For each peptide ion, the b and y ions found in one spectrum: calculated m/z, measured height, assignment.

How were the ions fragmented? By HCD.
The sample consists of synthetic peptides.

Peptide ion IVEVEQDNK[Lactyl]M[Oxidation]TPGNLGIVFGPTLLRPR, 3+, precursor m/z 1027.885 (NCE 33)
175.1190	36% y1,
213.1598	100% b2,
272.1717	31% y2,
342.2024	93% b3,
426.7743	12% y7 2+,
441.2708	12% b4,
455.2851	36% y8 2+,
528.8193	39% y9 2+,
578.3535	12% y10 2+,
663.4062	15% y12 2+,
719.9483	20% y13 2+,
805.4805	11% y15 2+,
854.0068	95% y16 2+,
904.5307	30% y17 2+,
1135.1279	21% y20 2+,
1192.6414	26% y21 2+,
1256.6707	16% y22 2+,
1321.1920	25% y23 2+,
1405.7415	11% b25 2+

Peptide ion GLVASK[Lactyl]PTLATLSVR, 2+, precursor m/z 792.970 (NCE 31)
171.1128	33% b2,
175.1190	57% y1,
270.1812	37% b3,
274.1874	12% y2,
341.2183	12% b4,
361.2194	8% y3,
428.2504	11% b5,
479.2900	9% y9 2+,
575.3511	4% y5,
579.3481	6% y10 2+,
628.3665	1% b6,
646.3882	18% y6,
725.4192	1% b7,
759.4723	3% y7,
826.4669	1% b8,
860.5200	4% y8,
939.5510	1% b9,
957.5728	100% y9,
1157.6888	1% y10

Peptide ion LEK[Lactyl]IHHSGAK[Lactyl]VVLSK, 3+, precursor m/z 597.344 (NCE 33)
147.1128	41% y1,
234.1448	75% y2,
243.1339	37% b2,
347.2289	49% y3,
415.7296	7% b6 2+,
443.2500	50% b3,
446.2973	32% y4,
487.7563	8% b8 2+,
523.2749	4% b9 2+,
545.3657	18% y5,
549.3193	35% y10 2+,
556.3341	3% b4,
617.8488	53% y11 2+,
623.3329	100% b10 2+,
672.8671	54% b11 2+,
674.3908	16% y12 2+,
693.3930	16% b5,
722.4014	17% b12 2+,
745.4818	7% y6,
774.4489	100% y13 2+,
816.5189	4% y7,
830.4519	34% b6,
838.9702	86% y14 2+,
873.5404	33% y8,
960.5724	59% y9,
974.5054	12% b8,
1045.5425	12% b9,
1097.6313	42% y10,
1234.6902	9% y11,
1245.6586	5% b10,
1344.7271	4% b11,
1443.7954	8% b12

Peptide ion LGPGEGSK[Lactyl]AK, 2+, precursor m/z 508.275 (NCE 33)
147.1128	30% y1,
171.1128	6% b2,
218.1499	7% y2,
423.2218	100% y8 2+,
451.7325	18% y9 2+,
562.3195	21% y5,
691.3621	9% y6,
748.3835	40% y7,
845.4363	14% y8,
902.4578	11% y9

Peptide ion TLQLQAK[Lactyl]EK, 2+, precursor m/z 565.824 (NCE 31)
147.1128	36% y1,
215.1390	94% b2,
276.1554	13% y2,
343.1976	35% b3,
456.2816	5% b4,
458.7585	5% y7 2+,
476.2715	38% y3,
547.3086	54% y4,
675.3672	58% y5,
788.4512	100% y6,
916.5098	82% y7,
984.5360	1% b8,
1029.5939	5% y8

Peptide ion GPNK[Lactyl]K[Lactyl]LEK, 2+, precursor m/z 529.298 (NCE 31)
147.1128	100% y1,
155.0815	43% b2,
269.1244	24% b3,
276.1554	36% y2,
295.1814	1% y4 2+,
335.1819	3% b5 2+,
389.2395	24% y3,
452.2609	12% y6 2+,
456.2453	1% b7 2+,
469.2405	27% b4,
500.7873	62% y7 2+,
589.3555	41% y4,
669.3566	10% b5,
782.4407	13% b6,
789.4716	30% y5,
903.5146	65% y6,
911.4833	9% b7,
1000.5673	1% y7

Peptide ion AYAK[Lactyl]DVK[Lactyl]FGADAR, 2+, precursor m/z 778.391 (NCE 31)
175.1190	32% y1,
246.1561	96% y2,
361.1830	22% y3,
432.2201	20% y4,
489.2416	65% y5,
506.2609	2% b4,
534.2740	1% b8 2+,
598.3033	1% b10 2+,
625.8224	4% y10 2+,
636.3100	78% y6,
836.4261	75% y7,
935.4945	35% y8,
1050.5215	100% y9,
1067.5408	1% b8,
1250.6376	19% y10,
1310.6263	1% b11,
1321.6747	5% y11

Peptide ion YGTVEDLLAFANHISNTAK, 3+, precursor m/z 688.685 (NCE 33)
147.1128	38% y1,
218.1499	25% y2,
221.0921	73% b2,
319.1976	13% y3,
322.1397	52% b3,
385.7114	7% y7 2+,
433.2405	14% y4,
442.7329	7% y8 2+,
478.2514	8% y9 2+,
520.2725	53% y5,
551.7856	30% y10 2+,
587.3042	46% y11 2+,
633.3566	36% y6,
643.8462	41% y12 2+,
700.3882	22% y13 2+,
757.9017	37% y14 2+,
770.4155	31% y7,
822.4230	57% y15 2+,
871.9572	9% y16 2+,
873.4283	8% b16 2+,
884.4584	42% y8,
922.4811	7% y17 2+,
950.9918	9% y18 2+,
955.4955	65% y9,
1102.5640	83% y10,
1173.6011	100% y11,
1286.6852	41% y12,
1514.7961	11% y14